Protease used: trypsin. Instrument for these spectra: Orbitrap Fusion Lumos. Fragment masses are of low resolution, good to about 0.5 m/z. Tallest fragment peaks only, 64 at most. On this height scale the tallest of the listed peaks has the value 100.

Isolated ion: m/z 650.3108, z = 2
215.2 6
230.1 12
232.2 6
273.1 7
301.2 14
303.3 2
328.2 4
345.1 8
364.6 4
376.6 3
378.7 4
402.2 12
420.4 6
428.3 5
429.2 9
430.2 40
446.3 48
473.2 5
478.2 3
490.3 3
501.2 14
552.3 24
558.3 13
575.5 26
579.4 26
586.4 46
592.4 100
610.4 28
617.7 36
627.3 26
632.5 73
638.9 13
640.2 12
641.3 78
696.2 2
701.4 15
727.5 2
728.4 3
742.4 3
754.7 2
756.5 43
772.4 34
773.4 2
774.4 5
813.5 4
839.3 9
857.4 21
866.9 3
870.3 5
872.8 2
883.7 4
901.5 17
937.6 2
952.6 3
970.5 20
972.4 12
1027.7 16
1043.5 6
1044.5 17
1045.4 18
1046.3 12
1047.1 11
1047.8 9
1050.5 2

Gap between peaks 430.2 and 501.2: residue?
Spacing 71.0 -> alanine (A), residue mass 71.0.

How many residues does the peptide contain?
A total of 10 residues.

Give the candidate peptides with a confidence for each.
[+229.1629]-AEAGS[+79.9663]ETLGR (confidence 0.98)

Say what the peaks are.
232.2 (y2); 273.1 (a1); 301.2 (b1); 328.2 (y3-NH3); 345.1 (y3); 402.2 (a2); 428.3 (y4-H2O); 429.2 (y4-NH3); 430.2 (b2); 446.3 (y4); 473.2 (a3); 501.2 (b3); 558.3 (b4); 627.3 (b5-H3PO4); 641.3 (precursor-H2O²⁺); 701.4 (y7-H3PO4); 742.4 (y6); 756.5 (b6-H3PO4); 772.4 (y8-H3PO4); 773.4 (y8-H3PO4 M+1); 857.4 (b7-H3PO4); 870.3 (y8); 901.5 (y9-H3PO4); 970.5 (b8-H3PO4); 1050.5 (b8-H2O)